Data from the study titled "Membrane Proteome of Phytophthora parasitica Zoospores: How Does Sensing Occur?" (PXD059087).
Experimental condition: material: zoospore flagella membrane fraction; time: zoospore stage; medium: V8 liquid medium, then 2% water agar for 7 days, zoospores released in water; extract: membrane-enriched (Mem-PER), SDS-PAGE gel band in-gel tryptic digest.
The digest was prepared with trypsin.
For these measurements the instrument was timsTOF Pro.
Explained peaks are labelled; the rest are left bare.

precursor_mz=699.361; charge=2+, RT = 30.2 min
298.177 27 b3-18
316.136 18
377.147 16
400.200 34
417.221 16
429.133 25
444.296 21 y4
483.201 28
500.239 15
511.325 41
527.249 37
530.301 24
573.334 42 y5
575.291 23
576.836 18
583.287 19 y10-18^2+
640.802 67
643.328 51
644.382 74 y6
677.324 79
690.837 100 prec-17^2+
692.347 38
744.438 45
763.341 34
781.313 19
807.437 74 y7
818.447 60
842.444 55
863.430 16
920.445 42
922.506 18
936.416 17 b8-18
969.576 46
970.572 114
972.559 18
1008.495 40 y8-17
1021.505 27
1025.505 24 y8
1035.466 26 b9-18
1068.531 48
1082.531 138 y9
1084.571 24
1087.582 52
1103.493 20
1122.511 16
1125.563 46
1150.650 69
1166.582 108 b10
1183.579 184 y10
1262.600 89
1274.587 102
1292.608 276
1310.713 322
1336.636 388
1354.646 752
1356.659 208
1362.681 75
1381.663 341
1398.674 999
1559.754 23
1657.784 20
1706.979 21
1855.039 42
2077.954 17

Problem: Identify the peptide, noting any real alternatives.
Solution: LTTGW(diox)YAEVLGR - 90%

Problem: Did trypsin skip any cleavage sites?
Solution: There are none.

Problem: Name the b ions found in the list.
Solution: b10.

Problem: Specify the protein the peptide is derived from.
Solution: Alpha-N-acetylglucosaminidase (AM587_10013966, A0A0W8DC69), residues 40 to 51; it is shared, with other genes numbering 5.